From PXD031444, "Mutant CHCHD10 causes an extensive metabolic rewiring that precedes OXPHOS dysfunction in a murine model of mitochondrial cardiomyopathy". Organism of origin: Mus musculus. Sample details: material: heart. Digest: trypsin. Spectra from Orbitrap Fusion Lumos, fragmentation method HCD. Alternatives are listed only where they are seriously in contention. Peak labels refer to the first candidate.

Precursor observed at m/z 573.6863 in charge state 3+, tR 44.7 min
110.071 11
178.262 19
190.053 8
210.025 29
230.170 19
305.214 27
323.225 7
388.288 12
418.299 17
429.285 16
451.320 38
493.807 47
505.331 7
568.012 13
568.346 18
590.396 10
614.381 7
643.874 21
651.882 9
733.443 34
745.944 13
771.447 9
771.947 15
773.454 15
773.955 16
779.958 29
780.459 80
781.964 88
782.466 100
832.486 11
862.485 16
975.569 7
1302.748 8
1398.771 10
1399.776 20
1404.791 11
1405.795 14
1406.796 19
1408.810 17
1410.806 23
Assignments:
451.320	y1 +K[+304.2071]
429.285	y4 2+ +LHR
493.807	y5 2+ +E
418.299	b1 +[+304.2071]-L
505.331	b2 +S
733.443	b4 +LD
862.485	b5 +E
975.569	b6 +L
590.396	y2-NH3
568.012	precursor-NH3 3+
110.071	imm. H
305.214	cleaved tag
568.346	precursor-NH3 3+ isotope
Interpretation: [+304.2071]-LSLDELHRK[+304.2071] (high)
Modified residues: a TMTpro tag on the N-terminus and a TMTpro tag on K9
Elemental formula: C64[13C]14H133N17[15N]4O21
Monoisotopic mass: 1718.0336 Da
Mass error: +2.0 ppm
Explained intensity: 29%
Bonds covered: 6 of 8
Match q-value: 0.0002
From protein: Sodium/potassium-transporting ATPase subunit alpha-1 (Atp1a1, Q8VDN2)
Residues: 46-54
Species: Mus musculus
Order not shown by the fragments: L3-D4, H7-R8